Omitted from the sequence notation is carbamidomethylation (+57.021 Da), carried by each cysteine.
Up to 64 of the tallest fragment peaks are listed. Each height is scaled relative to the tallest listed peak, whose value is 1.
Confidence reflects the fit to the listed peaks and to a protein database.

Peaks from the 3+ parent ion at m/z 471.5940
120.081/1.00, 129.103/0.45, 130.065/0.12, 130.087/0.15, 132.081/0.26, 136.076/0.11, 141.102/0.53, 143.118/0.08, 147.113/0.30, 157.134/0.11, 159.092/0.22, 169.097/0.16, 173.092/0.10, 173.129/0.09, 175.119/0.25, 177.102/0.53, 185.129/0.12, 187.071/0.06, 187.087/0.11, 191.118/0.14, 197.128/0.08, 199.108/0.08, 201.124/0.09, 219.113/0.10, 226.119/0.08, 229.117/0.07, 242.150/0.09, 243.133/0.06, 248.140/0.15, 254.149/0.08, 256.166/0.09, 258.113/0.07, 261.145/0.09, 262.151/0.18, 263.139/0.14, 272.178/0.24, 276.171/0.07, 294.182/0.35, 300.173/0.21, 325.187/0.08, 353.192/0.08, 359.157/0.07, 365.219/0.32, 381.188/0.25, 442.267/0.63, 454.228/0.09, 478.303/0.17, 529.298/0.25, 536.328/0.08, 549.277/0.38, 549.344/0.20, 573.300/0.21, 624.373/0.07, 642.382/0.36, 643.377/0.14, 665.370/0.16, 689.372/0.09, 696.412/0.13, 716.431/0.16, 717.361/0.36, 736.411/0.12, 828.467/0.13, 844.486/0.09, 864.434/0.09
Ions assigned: {"147.11": "y_1 +K", "294.18": "y_2 +F", "365.22": "y_3 +A", "478.30": "y_4 +I", "549.34": "y_5 +A", "696.41": "y_6 +F", "381.19": "b_4", "549.28": "b_6 +PA", "717.36": "b_8 +PA", "864.43": "b_9 +F", "129.10": "y_1-H2O", "130.09": "y_1-NH3", "276.17": "y_2-H2O", "226.12": "b_3-H2O", "353.19": "a_4", "689.37": "a_8", "256.17": "AIA internal", "120.08": "immonium F"}
Ranked matches: {"SGVHPAPAFAIAFK": "confident"}
Elemental formula: C68H101N17O16
Calculated monoisotopic mass: 1411.7612 Da
Precursor mass error: -0.7 ppm
Intensity explained: 38%
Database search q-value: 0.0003

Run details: Protein cleavage by trypsin. Mass spectrometer: Q Exactive Plus. Fragmentation method: HCD.